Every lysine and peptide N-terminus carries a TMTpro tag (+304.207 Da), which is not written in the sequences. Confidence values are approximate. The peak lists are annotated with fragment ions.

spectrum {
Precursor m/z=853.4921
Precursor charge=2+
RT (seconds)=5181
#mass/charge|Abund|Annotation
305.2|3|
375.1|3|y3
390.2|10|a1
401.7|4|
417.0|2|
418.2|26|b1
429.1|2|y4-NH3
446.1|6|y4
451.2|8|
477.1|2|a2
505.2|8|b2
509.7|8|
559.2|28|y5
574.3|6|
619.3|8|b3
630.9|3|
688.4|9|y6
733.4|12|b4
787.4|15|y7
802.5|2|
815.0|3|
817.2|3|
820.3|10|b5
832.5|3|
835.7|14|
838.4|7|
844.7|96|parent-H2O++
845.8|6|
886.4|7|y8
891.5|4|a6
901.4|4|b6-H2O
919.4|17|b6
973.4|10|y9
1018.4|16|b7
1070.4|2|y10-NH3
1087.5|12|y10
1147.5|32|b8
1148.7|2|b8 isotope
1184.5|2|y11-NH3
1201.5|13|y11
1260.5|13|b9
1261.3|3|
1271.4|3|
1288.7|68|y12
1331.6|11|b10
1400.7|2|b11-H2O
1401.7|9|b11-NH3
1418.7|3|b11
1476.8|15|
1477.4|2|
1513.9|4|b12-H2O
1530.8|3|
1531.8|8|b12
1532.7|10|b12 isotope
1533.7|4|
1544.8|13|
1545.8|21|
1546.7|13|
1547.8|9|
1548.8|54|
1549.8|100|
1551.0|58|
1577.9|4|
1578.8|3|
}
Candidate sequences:
1. LSNNSVVEIASLR (very strong, 99%)
Modifications: only the fixed ones | Elemental formula: C67[13C]7H129N19[15N]2O24 | Monoisotopic mass: 1704.9695 Da | Precursor mass error: +0.1 ppm | Share of listed intensity explained: 56% | Protein match: Microspherule protein 1 (MCRS1, Q96EZ8) | Residues: 427-439 | Measured neutral mass: 1704.970 Da | Residues whose order the peaks leave open: none

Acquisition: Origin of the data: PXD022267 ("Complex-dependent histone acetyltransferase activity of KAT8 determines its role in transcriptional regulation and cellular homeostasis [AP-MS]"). The sample was prepared from Homo sapiens. Conditions of this sample: strain: THP-1; material: cells, anti-FLAG immunoprecipitate; treatment: anti-FLAG pull-down; mixed bait: parental, FLAG-KANSL2, FLAG-KANSL3, FLAG-KAT8. The proteins were cleaved with trypsin. Acquisition details: instrument Orbitrap Fusion Lumos, fragmentation CID. MS2 resolution: low (0.5 m/z tolerance).